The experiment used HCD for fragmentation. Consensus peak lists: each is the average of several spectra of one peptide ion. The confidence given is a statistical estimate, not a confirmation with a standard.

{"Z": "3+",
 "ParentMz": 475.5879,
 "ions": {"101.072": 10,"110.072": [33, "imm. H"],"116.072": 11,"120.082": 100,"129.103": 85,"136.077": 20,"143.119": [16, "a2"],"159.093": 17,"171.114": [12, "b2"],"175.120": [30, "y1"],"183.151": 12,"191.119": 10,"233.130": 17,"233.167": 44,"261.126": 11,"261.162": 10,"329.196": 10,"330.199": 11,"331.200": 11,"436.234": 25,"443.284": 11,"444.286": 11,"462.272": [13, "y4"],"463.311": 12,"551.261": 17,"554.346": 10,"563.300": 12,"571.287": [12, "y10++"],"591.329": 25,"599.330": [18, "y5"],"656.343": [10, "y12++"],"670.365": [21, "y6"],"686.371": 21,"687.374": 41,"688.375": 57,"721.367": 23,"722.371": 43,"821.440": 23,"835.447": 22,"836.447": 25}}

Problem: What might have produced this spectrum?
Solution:
- LGLNDELAHSSIR | high

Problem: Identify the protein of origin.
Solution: Cysteine desulfurase IscS (iscS, P0A6B7), residues 342 to 354.

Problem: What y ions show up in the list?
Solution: y1, y4, y5, y6, y10 and y12.

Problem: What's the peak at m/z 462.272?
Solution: The identity of the m/z 462.272 peak is y4: the last 4 residues (SSIR), charge 1+.